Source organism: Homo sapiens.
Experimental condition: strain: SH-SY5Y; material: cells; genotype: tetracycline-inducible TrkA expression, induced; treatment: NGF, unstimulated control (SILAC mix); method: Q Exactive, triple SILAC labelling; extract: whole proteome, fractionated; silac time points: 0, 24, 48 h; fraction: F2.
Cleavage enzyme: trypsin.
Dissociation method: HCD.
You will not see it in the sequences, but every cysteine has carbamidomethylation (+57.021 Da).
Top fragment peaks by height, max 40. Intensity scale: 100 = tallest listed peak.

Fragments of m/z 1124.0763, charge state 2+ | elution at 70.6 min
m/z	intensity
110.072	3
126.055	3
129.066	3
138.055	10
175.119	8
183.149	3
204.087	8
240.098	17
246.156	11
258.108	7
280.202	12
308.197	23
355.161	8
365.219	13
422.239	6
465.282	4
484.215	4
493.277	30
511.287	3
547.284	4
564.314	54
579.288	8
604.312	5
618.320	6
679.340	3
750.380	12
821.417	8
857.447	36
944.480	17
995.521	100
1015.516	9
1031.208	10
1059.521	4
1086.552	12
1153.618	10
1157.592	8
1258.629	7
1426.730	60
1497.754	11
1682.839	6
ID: (ac)-SQPPIGGAAPATAAASPAAAATEAR, 99%
Modifications: acetylation on the N-terminus
Formula: C95H155N29O34
Calculated mass: 2246.1291 Da
Source protein: Microtubule cross-linking factor 3 (MTCL3, Q5TF21)
Residues: 2-26
Organism: Homo sapiens
Observed mass: 2246.138 Da
Order not fixed by the main ion series: S1-Q2, P4-I5, P10-A11, P17-A19, A21-E23
Fragment assignments: 129.07 = int GA | 175.12 = y1 | 240.10 = b2-18 | 246.16 = y2 | 258.11 = b2 | 308.20 = int PPI | 355.16 = b3 | 365.22 = int PPIG | 422.24 = int PPIGG | 493.28 = int PPIGGA | 547.28 = y5 | 604.31 = b6-18 | 618.32 = y6 | 679.34 = b7 | 750.38 = b8 | 821.42 = b9 | 857.45 = y9 | 944.48 = y10 | 995.52 = y23^2 | 1015.52 = y11 | 1086.55 = y12 | 1157.59 = y13 | 1258.63 = y14 | 1426.73 = y16 | 1497.75 = y17 | 1682.84 = y20